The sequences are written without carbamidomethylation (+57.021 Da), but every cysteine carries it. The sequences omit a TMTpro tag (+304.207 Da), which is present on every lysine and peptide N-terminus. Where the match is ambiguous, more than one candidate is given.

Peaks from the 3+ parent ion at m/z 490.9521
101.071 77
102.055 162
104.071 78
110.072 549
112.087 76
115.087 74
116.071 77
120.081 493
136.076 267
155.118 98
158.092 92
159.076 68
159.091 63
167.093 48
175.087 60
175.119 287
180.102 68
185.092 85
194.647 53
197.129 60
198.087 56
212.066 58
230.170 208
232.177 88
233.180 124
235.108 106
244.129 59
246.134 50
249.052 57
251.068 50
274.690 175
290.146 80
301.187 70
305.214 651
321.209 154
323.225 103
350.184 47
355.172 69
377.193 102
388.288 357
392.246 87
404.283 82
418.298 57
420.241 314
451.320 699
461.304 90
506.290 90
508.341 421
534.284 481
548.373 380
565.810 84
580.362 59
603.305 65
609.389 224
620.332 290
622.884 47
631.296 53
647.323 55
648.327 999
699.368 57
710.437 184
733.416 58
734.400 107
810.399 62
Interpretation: DNNITTGK
Estimated probability: 60%
Other contenders: DNNLTTGK (confidence 40%)
Leucine and isoleucine cannot be told apart here.
Precursor neutral mass: 1469.834 Da
Annotation (best match):
648.327,b3
451.320,y1
305.214,whole tag
534.284,b2
508.341,y2
420.241,b1
620.332,a3
609.389,y3
710.437,y4
506.290,a2
392.246,a1
631.296,b3-NH3

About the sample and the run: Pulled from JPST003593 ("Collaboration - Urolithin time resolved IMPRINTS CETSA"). Sample origin: Homo sapiens. Time-resolved IMPRINTS-CETSA was used to profile changes in protein thermal stability and abundance in HEK293 cells treated with urolithin. Cells from three biological replicates treated with DMSO or urolithin for 30 min, 2 h, 6 h and 12 h were heated and multiplexed with TMT16 labels, and each multiplex was fractionated before LC-MS. Sample conditions: strain: HEK293; material: cells; fraction: 8. The peptides come from proteins digested with trypsin. How were the spectra acquired? On Q Exactive, using HCD.